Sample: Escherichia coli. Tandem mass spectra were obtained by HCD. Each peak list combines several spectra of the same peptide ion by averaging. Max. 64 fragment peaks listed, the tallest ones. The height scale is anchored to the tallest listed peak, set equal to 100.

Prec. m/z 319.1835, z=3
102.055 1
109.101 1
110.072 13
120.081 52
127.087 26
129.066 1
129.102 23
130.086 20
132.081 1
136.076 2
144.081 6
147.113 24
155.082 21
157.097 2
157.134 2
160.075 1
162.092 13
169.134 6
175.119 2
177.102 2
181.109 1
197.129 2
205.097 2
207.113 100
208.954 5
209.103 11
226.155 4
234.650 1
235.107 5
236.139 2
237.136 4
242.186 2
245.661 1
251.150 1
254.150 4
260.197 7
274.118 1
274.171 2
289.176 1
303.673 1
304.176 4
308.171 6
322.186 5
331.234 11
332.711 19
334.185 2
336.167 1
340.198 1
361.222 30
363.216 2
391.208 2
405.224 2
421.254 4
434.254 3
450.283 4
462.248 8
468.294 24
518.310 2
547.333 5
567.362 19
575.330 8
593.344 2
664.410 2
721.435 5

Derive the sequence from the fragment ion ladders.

Taking the precursor at m/z 319.1835 with its charge of 3+, we get a neutral mass of 954.529 Da.

y series (read from the C-terminus; start 19.018, water plus a proton):
y1 147.113: +128.095 = K
y2 260.197: +113.084 = L/I
y3 331.234: +71.037 = A
y4 468.294: +137.060 = H
y5 567.362: +99.068 = V
y6 664.410: +97.048 = P
y7 721.435: +57.025 = G
Mass difference, last y ion to MH+: 234.10 = tentatively A + Y, or F + S, or H + P, order unknown

Sequence with mass gaps: (234.10 Da)GPVHALK. I and L are not distinguished.

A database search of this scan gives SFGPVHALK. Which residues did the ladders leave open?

234.10 Da is SF, whose residues add up to 234.100.
Whole peptide: calculated 954.529 Da, measured 954.529.

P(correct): 99%
Labelled peaks:
- y1, 147.113
- y2, 260.197
- y3, 331.234
- y4, 468.294
- y4++, 234.650
- y5, 567.362
- y6, 664.410
- y6++, 332.711
- y7, 721.435
- y7++, 361.222
- b2, 235.107
- y1-H2O, 129.102
- y1-NH3, 130.086
- y2-H2O, 242.186
- y4-H2O, 450.283
- b3-H2O, 274.118
- a2, 207.113
- int GP-CO, 127.087
- int GP, 155.082
- int PV-CO, 169.134
- int FG-CO, 177.102
- int HA-CO, 181.109
- int PV, 197.129
- int FG, 205.097
- int HA, 209.103
- int VH, 237.136
- int GPV, 254.150
- int VHA, 308.171
- int HAL, 322.186
- int PVH, 334.185
- int GPVH, 391.208
- int PVHA, 405.224
- int VHAL, 421.254
- int PVHAL, 518.310
- immonium H, 110.072
- immonium F, 120.081